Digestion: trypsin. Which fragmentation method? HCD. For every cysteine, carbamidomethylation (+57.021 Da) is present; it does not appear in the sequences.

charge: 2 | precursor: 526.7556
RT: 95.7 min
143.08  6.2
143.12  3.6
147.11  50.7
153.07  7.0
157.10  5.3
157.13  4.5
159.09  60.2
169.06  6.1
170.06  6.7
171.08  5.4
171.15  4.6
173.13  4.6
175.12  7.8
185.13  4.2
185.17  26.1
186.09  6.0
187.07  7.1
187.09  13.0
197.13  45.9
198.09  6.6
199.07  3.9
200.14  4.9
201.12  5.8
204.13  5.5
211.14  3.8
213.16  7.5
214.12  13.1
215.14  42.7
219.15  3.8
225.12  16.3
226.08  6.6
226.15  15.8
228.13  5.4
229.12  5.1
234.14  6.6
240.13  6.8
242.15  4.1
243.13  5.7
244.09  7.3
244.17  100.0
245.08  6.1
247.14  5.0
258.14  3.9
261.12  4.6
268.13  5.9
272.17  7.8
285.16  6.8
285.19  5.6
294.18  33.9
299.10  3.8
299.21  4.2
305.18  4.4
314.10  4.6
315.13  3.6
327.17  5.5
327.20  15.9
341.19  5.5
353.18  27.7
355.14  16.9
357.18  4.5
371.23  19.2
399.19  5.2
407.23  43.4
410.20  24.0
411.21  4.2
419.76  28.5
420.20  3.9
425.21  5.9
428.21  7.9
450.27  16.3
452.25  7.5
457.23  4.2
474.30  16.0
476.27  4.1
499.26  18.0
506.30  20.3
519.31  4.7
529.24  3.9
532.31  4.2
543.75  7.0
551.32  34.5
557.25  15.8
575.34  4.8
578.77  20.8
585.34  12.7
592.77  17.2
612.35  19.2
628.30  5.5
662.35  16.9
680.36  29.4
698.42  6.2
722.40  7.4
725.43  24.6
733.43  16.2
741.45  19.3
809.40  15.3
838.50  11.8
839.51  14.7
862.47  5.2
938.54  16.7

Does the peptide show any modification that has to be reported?
Negative.

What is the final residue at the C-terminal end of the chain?
Lysine, written K.

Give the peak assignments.
147.11 → y1
294.18 → y2
450.27 → y4
551.32 → y5
680.36 → y6
187.07 → b2
662.35 → y6-H2O
425.21 → y7-NH3 2+
169.06 → b2-H2O
355.14 → b3-H2O
240.13 → internal TGV-H2O
258.14 → internal TGV
159.09 → immonium W

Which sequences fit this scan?
EGWETGVFK (0.99)

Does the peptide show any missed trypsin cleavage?
No, none.

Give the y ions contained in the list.
y1, y2, y4, y5 and y6.